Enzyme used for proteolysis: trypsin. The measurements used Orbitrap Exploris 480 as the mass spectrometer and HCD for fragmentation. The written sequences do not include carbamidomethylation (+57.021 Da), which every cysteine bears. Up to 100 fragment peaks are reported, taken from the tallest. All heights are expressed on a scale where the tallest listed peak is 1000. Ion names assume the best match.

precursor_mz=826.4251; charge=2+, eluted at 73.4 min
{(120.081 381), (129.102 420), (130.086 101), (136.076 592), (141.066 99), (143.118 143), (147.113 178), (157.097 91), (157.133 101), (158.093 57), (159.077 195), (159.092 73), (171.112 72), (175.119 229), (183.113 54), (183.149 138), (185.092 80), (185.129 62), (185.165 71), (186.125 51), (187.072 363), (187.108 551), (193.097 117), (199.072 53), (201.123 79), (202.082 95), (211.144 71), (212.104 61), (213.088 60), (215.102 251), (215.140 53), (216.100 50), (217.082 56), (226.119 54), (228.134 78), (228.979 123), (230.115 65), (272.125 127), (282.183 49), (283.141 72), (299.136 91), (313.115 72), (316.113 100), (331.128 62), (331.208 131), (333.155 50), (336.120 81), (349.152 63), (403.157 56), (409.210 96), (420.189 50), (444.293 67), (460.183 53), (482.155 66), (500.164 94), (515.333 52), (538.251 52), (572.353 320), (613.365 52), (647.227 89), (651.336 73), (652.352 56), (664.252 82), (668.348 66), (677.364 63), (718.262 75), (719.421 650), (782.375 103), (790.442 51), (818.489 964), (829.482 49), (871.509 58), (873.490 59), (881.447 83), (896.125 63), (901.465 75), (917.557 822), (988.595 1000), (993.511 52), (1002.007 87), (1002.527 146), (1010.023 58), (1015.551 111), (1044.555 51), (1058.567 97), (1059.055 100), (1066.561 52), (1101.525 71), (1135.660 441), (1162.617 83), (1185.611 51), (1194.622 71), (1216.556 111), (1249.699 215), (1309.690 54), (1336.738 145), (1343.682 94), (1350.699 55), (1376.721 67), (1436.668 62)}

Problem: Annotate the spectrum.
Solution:
120.081 → F immonium
129.102 → internal GV-CO
143.118 → internal AV-CO
157.097 → internal GV
157.133 → internal AI-CO
158.093 → y1-NH3
159.077 → a2
171.112 → internal AV
175.119 → y1
185.129 → internal AI
187.072 → b2
199.072 → internal ES-H2O
202.082 → internal SN
217.082 → internal ES
313.115 → internal ESN-H2O
316.113 → b3
331.128 → internal ESN
331.208 → y3
333.155 → internal NFA
349.152 → internal SNF
420.189 → internal SNFA
444.293 → y4
500.164 → b5-NH3
515.333 → y5
572.353 → y6
647.227 → b6-NH3
664.252 → b6
718.262 → b7-NH3
719.421 → y7
818.489 → y8
917.557 → y9
988.595 → y10
1135.660 → y11
1249.699 → y12
1336.738 → y13

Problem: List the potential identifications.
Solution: GEESNFAVVFGAIGVR [confident, 99%]

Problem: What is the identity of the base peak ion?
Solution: Ion: y10. m/z: 988.595. Corresponds to the last 10 residues (AVVFGAIGVR), charge 1+.

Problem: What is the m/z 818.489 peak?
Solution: m/z 818.489 is identified as y8, representing the last 8 residues (VFGAIGVR), charge 1+.

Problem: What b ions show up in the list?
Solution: b2, b3 and b6.